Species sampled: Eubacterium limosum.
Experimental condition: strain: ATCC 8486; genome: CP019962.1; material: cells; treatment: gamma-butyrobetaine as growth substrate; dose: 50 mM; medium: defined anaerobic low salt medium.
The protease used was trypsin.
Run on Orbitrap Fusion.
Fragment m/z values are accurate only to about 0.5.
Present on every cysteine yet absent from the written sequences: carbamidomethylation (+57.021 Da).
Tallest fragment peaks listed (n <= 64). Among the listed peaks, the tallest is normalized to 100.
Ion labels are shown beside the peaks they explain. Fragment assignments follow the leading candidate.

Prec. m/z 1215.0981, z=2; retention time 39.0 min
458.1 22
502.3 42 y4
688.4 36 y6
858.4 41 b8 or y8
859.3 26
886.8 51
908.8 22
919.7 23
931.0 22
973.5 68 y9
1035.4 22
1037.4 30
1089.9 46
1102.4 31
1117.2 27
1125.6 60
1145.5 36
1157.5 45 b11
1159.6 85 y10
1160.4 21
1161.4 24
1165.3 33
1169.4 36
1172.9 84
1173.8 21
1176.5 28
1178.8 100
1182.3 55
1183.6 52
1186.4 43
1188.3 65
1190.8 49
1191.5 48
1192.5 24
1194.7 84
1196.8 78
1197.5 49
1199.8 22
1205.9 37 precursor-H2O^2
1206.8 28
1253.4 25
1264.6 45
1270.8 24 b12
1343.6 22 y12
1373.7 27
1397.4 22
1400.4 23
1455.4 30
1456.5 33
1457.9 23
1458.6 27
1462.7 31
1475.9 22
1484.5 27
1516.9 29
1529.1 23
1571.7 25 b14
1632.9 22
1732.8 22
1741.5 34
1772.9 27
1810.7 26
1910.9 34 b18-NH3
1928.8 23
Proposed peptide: ELELDSGNIDAIWN[+0.9840]GLSVTPER
Posterior probability: 90%
Next best: -
Formula: C105H165N27O39
Monoisotopic mass: 2428.1758 Da
Bonds covered: 7 of 21
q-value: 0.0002
Measured neutral mass: 2428.182 Da